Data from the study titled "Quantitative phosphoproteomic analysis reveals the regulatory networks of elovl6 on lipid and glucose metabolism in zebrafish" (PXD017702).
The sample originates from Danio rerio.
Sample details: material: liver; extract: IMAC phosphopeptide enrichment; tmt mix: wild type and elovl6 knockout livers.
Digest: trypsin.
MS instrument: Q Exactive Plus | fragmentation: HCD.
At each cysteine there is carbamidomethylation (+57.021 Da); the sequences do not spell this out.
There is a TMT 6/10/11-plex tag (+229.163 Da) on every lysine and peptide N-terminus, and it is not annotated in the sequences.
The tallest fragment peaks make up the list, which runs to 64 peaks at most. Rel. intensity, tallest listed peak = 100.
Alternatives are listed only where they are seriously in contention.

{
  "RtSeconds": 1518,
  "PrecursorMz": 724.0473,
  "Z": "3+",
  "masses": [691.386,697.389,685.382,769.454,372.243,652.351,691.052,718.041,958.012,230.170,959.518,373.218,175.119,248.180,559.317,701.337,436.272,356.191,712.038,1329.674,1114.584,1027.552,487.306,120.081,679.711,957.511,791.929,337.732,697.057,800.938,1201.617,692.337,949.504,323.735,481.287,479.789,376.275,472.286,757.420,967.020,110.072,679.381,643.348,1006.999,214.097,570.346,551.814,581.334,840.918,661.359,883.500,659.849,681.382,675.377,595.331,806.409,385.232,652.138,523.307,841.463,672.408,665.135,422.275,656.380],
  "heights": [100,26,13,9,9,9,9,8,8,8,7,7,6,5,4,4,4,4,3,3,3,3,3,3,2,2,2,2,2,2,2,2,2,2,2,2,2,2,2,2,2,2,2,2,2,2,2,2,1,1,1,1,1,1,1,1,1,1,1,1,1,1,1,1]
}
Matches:
1. SKS[+79.9663]QSSGSNPISVPTR | likely, 80%
2. S[+79.9663]KSQSSGSNPISVPTR | unlikely, 20%
Positional isomers that this scan does not fully resolve.
Protein: Insulin receptor substrate 2a isoform X1 (irs2a, A0AC58H7K0)
Protein's organism: Danio rerio
Neutral mass: 2169.120 Da
Peak assignments, assuming the first: 175.119 [y1], 230.170 [intact tag], 337.732 [b2 2+], 356.191 [y3-NH3], 372.243 [b3-H3PO4 2+], 373.218 [y3], 385.232 [y7 2+], 436.272 [b4-H3PO4 2+], 472.286 [y4], 479.789 [b5-H3PO4 2+], 523.307 [b6-H3PO4 2+], 551.814 [b7-H3PO4 2+], 559.317 [y5], 595.331 [b8-H3PO4 2+], 652.351 [b9-H3PO4 2+], 672.408 [y6], 691.386 [precursor-H3PO4 3+], 692.337 [b9-H2O 2+], 701.337 [b9 2+], 718.041 [precursor-H2O 3+], 757.420 [b11-H3PO4 2+], 769.454 [y7], 800.938 [b12-H3PO4 2+], 806.409 [b11 2+], 840.918 [b12-H2O 2+], 841.463 [b3], 883.500 [y8], 1027.552 [y10], 1114.584 [y11], 1201.617 [y12], 1329.674 [y13]